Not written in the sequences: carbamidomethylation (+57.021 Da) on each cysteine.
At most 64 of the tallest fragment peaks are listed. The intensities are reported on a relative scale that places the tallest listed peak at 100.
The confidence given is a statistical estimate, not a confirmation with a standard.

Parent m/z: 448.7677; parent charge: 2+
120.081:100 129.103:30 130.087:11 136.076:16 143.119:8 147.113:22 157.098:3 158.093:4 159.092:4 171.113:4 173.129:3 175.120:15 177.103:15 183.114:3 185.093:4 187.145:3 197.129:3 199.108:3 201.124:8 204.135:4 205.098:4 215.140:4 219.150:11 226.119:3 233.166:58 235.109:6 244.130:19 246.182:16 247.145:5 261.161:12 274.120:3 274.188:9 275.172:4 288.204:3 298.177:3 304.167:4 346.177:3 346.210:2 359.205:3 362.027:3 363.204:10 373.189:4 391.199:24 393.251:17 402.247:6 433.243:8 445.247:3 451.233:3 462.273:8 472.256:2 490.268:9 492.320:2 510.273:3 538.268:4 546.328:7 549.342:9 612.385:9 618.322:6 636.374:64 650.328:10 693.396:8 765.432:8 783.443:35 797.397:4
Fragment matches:
- 120.081: F immonium
- 129.103: y_1-H2O+
- 130.087: y_1-NH3+
- 147.113: y_1+
- 157.098: internal GV
- 219.150: internal VF-CO
- 226.119: internal SGV-H2O
- 233.166: a_2+
- 235.109: internal FS
- 244.130: internal SGV
- 246.182: y_2+
- 247.145: internal VF
- 261.161: b_2+
- 275.172: y_5++
- 304.167: internal GVF
- 391.199: internal FSGV
- 393.251: y_3+
- 492.320: y_4+
- 549.342: y_5+
- 636.374: y_6+
- 765.432: y_7-H2O+
- 783.443: y_7+
Peptide matches:
1. IFSGVFVK - near certain, 99%
Chemical formula: C45H69N9O10
Calculated monoisotopic mass: 895.5167 Da
Mass error: +4.6 ppm
Explained intensity: 66%
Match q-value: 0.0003
Taxon: Homo sapiens
Precursor neutral mass: 895.521 Da

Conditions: The origin of the sample is Homo sapiens. Conditions of this sample: strain: A375 melanoma cell line; material: cells; extract: streptavidin enrichment of biotinylated proteins. Enzyme used for proteolysis: trypsin. Mass spectrometer: Q Exactive. Fragmentation method: HCD.